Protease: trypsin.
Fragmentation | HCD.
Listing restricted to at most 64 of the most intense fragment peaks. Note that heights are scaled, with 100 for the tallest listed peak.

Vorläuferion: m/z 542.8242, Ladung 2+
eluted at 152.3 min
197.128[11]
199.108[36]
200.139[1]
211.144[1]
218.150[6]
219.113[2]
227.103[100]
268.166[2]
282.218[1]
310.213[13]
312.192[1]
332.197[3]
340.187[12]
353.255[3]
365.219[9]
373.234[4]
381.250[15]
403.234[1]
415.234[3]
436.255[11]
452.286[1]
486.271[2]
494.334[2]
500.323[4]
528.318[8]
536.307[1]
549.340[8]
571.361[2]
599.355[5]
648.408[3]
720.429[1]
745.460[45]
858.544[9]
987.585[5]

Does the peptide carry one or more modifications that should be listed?
No modifications to list.

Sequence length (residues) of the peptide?
A total of 10 residues.

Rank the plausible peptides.
PEIPVIAFAK
Assignment confidence: 99%

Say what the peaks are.
- 218.150: y2
- 365.219: y3
- 436.255: y4
- 549.340: y5
- 648.408: y6
- 745.460: y7
- 373.234: y7^2
- 858.544: y8
- 987.585: y9
- 227.103: b2
- 340.187: b3
- 536.307: b5
- 720.429: b7
- 200.139: y2-18
- 199.108: a2
- 312.192: a3
- 197.128: internal PV
- 211.144: internal IP
- 219.113: internal AF
- 310.213: internal IPV
- 332.197: internal IAF
- 381.250: internal PVIA
- 403.234: internal IAFA
- 528.318: internal PVIAF
- 599.355: internal PVIAFA